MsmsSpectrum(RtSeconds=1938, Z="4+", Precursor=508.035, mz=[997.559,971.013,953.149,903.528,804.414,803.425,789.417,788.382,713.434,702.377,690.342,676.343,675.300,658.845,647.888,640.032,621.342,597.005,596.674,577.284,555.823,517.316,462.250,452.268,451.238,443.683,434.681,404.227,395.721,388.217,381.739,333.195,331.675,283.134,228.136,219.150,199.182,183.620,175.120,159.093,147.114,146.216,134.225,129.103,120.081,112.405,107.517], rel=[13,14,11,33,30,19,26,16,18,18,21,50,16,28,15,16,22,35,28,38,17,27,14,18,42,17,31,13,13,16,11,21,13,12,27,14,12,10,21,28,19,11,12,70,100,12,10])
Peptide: FWREAIEAAKNPVLAWK
Confidence: 0.90
Modified residues: none
Elemental formula: C97H145N25O23
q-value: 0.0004
Marked peaks:
ion	m/z
y1	147.114
y2	333.195
y3	404.227
y4	517.316
y6	713.434
b5	690.342
b6	803.425
b11^2+	658.845
y1-H2O	129.103
immonium F	120.081
immonium W	159.093

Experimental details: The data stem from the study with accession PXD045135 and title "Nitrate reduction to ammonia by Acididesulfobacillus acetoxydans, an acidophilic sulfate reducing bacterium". The sample was obtained from Acididesulfobacillus acetoxydans. Sample conditions: strain: DSM 29876; material: cells; medium: anoxic basal medium with glycerol and yeast extract; time: mid-exponential phase; treatment: nitrate as electron acceptor (20 mM nitrate). Protein digestion was performed with trypsin. Run on Orbitrap Exploris 480, fragmented with HCD.